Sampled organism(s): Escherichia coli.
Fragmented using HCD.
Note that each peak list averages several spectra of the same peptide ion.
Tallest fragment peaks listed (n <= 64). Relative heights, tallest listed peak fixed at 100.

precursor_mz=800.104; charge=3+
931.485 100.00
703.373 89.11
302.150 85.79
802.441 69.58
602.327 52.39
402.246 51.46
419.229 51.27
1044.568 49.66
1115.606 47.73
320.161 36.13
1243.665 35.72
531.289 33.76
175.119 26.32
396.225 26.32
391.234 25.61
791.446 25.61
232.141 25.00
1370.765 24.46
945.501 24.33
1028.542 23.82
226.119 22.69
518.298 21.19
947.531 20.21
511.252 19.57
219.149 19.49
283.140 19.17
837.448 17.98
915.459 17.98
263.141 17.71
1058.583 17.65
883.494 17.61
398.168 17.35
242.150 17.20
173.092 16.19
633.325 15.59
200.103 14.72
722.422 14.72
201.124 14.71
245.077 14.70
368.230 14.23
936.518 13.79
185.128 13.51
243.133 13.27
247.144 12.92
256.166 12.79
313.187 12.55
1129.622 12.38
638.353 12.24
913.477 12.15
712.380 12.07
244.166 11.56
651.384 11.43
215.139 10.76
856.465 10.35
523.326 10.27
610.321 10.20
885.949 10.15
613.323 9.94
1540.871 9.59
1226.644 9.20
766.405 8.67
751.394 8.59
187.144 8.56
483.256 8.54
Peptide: ATFVVDPQGII(+14.02)QAIEVTAEGIGR (confidence 99%)
Formula: C107H176N28O34 | Calculated mass: 2397.2904 Da | Intensity explained: 78% | Source protein: Alkyl hydroperoxide reductase C (ahpC, P0AE08) | Protein positions: 121-143 | Organism: Escherichia coli | Residues whose order the peaks leave open: A1-T2, P7-Q8, G20-I21
Marked peaks:
  931.49 y9
  703.37 y7
  302.15 b3-H2O
  802.44 y8
  602.33 y6
  402.25 y4
  419.23 b4
  1044.57 y10
  1115.61 y11
  320.16 b3
  1243.67 y12
  531.29 y5
  175.12 y1
  396.23 int PQGI
  391.23 a4
  232.14 y2
  1370.77 y13
  1028.54 b10
  226.12 int PQ
  518.30 b5
  219.15 int FV-CO
  283.14 int PQG
  915.46 b9
  883.49 y17++
  398.17 int DPQG
  173.09 b2
  633.33 b6
  200.10 int QA
  201.12 int VT
  185.13 int AI
  243.13 int IE
  247.14 int FV
  256.17 int I(+14.02)Q
  313.19 int QAI
  913.48 y9-H2O
  651.38 int PQGII(+14.02)Q
  215.14 int IE-CO
  523.33 int PQGII(+14.02)
  1540.87 y15
  1226.64 y12-NH3